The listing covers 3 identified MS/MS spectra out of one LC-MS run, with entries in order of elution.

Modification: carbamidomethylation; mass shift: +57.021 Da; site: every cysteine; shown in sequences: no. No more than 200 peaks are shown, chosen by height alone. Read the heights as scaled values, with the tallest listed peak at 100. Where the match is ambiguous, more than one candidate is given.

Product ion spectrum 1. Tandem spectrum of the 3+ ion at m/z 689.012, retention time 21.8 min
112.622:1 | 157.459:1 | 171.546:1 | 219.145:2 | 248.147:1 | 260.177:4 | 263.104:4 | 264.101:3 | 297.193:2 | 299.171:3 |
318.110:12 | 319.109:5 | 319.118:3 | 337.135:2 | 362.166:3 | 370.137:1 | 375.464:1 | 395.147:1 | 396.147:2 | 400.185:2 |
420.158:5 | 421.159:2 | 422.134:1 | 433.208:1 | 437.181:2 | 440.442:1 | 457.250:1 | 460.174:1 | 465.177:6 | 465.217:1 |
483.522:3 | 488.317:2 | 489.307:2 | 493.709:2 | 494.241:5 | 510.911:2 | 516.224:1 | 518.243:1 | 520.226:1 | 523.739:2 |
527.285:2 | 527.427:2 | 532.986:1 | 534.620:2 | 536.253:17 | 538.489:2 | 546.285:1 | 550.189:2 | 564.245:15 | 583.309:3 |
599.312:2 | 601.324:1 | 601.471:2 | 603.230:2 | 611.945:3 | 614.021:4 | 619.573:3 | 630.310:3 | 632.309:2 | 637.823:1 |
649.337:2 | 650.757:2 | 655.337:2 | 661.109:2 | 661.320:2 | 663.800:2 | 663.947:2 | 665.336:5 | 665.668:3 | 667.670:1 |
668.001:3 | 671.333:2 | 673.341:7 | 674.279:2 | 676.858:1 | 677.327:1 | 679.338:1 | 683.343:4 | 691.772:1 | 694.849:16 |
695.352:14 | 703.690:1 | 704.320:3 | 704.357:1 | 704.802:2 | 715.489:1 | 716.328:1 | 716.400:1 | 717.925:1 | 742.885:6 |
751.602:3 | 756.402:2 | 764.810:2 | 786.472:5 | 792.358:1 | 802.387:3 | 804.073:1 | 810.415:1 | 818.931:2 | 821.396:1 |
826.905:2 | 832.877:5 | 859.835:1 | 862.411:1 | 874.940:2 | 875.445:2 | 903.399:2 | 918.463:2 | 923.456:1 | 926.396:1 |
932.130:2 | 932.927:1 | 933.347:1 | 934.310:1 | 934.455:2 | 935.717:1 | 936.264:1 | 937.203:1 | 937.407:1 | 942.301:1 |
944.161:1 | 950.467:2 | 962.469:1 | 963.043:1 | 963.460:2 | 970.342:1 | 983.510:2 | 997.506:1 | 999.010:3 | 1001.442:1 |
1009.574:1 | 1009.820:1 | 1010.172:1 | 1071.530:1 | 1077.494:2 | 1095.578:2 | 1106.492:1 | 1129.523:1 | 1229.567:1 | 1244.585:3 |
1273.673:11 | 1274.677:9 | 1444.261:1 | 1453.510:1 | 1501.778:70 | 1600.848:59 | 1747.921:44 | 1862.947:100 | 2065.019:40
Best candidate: AMDFVLDDRTDEGLNLLK (90%)
Annotation: y7 (786.472), y11 (1273.673), y12++ +D (694.849), y13 +L (1501.778), y14 +V (1600.848), y15 +F (1747.921), y15+++ (583.309), y16 +D (1862.947), y17++ +M (997.506), y17+++ (665.336), b3 +AMD (318.110), b4 +F (465.177), b5 +V (564.245), b6 +L (677.327), b7 +D (792.358), b12++ (704.802), y13-NH3++ (742.885), y16-NH3++ (923.456), b9-NH3++ (523.739), a4 (437.181), a5 (536.253), a6 (649.337), parent-NH3+++ (683.343), parent (2065.019), internal-DFV (362.166), y17+++ iso1 (665.668), y12++ iso1 (695.352), y11 iso1 (1274.677)

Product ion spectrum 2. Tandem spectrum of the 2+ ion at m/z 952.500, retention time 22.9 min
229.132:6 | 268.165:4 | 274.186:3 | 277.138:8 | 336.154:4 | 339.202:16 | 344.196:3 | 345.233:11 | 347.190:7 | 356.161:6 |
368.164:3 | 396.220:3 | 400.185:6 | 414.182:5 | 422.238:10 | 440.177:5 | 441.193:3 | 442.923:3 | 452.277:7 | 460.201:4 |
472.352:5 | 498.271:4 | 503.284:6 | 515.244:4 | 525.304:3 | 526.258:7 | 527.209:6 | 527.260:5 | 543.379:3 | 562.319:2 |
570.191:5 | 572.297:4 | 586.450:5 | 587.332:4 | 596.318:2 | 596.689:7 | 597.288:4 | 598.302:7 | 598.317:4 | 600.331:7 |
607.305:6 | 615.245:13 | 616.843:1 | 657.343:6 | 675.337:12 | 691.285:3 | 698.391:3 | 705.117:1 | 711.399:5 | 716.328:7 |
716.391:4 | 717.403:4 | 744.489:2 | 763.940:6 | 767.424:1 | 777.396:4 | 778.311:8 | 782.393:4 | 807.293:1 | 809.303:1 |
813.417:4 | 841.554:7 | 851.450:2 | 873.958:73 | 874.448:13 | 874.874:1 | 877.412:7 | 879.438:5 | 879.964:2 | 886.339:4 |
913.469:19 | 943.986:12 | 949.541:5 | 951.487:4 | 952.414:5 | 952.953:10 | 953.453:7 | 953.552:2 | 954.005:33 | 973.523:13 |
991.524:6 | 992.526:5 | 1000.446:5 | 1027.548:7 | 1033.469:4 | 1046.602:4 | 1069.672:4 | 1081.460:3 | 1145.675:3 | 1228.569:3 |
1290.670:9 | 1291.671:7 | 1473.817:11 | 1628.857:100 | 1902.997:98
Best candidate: QFPGIAYTIPDLDAQVR (90%)
Annotation: y2 +VR (274.186), y8 (913.469), y11 +YTI (1290.670), y15 (1628.857), b7 (777.396), b9 +TI (991.524), y16-NH3++ (879.964), b3-NH3 (356.161), b5-NH3 (526.258), b6-H2O (596.318), b9-H2O (973.523), parent-NH3++ (943.986), internal-PGI (268.165), internal-AYT (336.154), internal-PGIA (339.202), b9 iso1 (992.526), y11 iso1 (1291.671)

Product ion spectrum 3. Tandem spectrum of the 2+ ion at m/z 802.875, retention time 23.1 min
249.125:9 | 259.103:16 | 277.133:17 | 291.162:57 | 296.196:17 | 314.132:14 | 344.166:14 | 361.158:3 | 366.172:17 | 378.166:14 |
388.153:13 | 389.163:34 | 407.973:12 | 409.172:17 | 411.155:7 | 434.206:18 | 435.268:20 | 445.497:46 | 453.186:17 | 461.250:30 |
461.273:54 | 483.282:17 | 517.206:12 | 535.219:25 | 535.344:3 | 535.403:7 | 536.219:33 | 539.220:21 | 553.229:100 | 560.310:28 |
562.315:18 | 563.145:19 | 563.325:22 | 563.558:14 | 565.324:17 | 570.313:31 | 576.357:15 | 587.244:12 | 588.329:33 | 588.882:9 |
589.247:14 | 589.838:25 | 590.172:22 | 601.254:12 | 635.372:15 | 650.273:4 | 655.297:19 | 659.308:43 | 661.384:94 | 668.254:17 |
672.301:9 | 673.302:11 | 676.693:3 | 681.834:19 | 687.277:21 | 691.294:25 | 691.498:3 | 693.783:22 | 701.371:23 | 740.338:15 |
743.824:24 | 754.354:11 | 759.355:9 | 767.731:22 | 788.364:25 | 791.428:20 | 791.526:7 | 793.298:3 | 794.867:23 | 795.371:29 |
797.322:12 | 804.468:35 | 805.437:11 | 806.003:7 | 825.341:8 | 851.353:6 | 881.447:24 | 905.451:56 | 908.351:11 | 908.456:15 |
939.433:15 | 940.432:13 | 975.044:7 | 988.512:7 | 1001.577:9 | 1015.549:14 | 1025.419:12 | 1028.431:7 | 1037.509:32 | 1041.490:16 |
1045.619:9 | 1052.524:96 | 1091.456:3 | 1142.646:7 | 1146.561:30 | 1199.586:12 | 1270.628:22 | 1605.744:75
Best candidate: EFEFFDEVTGISGK (99%)
Annotation: y3 +SGK (291.162), y5 +GI (461.273), y6 +T (562.315), y7 +V (661.384), y9 +DE (905.451), y10 +F (1052.524), y11 +F (1199.586), b4 (553.229), b2-H2O (259.103), b3-H2O (388.153), b4-H2O (535.219), b6-H2O (797.322), b8-H2O (1025.419), a2 (249.125), a3 (378.166)

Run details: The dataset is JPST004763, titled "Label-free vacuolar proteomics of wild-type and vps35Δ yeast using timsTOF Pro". Sampled organism(s): Saccharomyces cerevisiae. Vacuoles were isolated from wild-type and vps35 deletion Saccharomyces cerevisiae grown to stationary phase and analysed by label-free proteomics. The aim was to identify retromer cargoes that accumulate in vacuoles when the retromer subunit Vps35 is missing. The proteins had been digested by trypsin. Data acquired on timsTOF Pro.